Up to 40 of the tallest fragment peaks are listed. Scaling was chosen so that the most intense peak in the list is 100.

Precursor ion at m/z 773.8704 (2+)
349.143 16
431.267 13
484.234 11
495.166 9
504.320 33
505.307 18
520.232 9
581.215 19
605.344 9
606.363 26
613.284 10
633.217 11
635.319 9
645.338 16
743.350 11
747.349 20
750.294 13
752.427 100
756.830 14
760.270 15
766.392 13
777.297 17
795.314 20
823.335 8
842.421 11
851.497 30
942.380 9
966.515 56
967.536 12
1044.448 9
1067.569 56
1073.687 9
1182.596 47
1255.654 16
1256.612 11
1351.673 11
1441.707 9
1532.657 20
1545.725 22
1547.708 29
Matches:
- SNYDTDVFTPLFK (very high)
Monoisotopic mass: 1545.7351 Da | Explained intensity: 51% | Bond coverage: 7 of 12 | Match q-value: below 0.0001 | Protein match: Alanine--tRNA ligase (ALA1, A0A9W4U9F2) | Organism: Periconia digitata
Assigned peaks: 495.166 YDTD internal | 504.320 y4 | 581.215 b5 | 752.427 y6 | 777.297 b7-H2O | 795.314 b7 | 851.497 y7 | 942.380 b8 | 966.515 y8 | 1067.569 y9 | 1182.596 y10 | 1441.707 y12-H2O

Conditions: The sample analysed here came from Periconia digitata. Sample details: strain: Y3 (CNCM I-4278); material: mycelium. Digestion protease: trypsin. Recorded on timsTOF Pro.